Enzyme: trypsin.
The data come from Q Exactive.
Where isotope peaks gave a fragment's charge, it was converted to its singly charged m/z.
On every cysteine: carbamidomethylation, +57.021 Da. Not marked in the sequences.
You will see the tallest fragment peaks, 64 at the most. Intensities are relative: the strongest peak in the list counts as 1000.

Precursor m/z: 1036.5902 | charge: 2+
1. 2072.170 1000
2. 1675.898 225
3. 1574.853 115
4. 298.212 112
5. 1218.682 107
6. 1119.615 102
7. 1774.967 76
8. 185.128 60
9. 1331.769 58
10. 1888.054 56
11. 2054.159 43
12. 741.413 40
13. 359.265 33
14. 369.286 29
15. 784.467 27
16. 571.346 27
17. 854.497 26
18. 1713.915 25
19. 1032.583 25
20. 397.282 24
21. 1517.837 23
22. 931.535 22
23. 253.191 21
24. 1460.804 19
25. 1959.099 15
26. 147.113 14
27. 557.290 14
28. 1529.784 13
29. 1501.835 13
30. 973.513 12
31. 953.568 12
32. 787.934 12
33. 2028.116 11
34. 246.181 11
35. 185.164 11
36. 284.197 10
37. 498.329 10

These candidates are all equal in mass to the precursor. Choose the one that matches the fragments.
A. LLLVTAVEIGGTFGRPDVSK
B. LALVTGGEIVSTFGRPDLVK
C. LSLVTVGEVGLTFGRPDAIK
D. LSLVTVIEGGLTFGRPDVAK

Candidate B: LALVTGGEIVSTFGRPDLVK.

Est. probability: 99%
Explained peaks: y1 +K 147.113; y2 +V 246.181; y3 +L 359.265; y5 +PD 571.346; y7 +GR 784.467; y8 +F 931.535; y9 +T 1032.583; y10 +S 1119.615; y11 +V 1218.682; y12 +I 1331.769; y13 +E 1460.804; y14 +G 1517.837; y15 +G 1574.853; y15^2+ 787.934; y16 +T 1675.898; y17 +V 1774.967; y18 +L 1888.054; y19 +A 1959.099; b2 +LA 185.128; b3 +L 298.212; b4 +V 397.282; b5 +T 498.329; b8 +GGE 741.413; b9 +I 854.497; b10 +V 953.568; b15 1501.835; b17 +PD 1713.915; a4 369.286; prec 2072.170; int ALV 284.197